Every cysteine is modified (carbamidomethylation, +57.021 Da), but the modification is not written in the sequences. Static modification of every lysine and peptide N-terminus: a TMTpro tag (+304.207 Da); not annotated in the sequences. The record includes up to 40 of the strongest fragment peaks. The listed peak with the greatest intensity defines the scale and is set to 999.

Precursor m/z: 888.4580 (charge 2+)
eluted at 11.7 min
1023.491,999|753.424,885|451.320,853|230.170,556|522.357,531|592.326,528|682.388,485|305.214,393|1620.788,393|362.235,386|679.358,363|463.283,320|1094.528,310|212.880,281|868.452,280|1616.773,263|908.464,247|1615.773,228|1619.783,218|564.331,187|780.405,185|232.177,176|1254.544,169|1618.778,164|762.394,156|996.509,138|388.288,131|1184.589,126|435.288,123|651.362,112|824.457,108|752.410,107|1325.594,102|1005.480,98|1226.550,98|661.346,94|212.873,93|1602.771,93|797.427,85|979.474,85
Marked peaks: 1023.491: b(7) | 753.424: y(4) | 451.320: y(1) | 522.357: y(2) | 592.326: b(3) | 682.388: y(3) | 305.214: cleaved tag | 362.235: b(1) | 679.358: b(4) | 463.283: b(2) | 1094.528: b(8) | 868.452: y(5) | 908.464: b(6) | 564.331: a(3) | 780.405: b(5) | 762.394: b(5)-H2O | 996.509: y(6) | 1184.589: y(8) | 435.288: a(2) | 651.362: a(4) | 752.410: a(5) | 1325.594: b(10) | 1005.480: b(7)-H2O | 661.346: b(4)-H2O | 979.474: y(6)-NH3
Suggested sequence: GTESTQDACAK
Estimated confidence: 99%
PTMs: only the fixed ones; Molecular formula: C60[13C]14H124N16[15N]4O27S; Calculated monoisotopic mass: 1774.9017 Da; Matched intensity: 73%; Bond coverage: 10 of 10; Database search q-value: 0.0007; Order taken from the database: none

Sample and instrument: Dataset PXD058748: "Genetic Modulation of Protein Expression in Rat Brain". Sample species: Rattus norvegicus. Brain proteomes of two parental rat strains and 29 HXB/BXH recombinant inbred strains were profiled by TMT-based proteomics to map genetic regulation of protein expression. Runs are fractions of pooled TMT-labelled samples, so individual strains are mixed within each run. Sample conditions: material: whole brain. Proteolysis: trypsin. Instrument used: Orbitrap Fusion. Fragmentation used: HCD.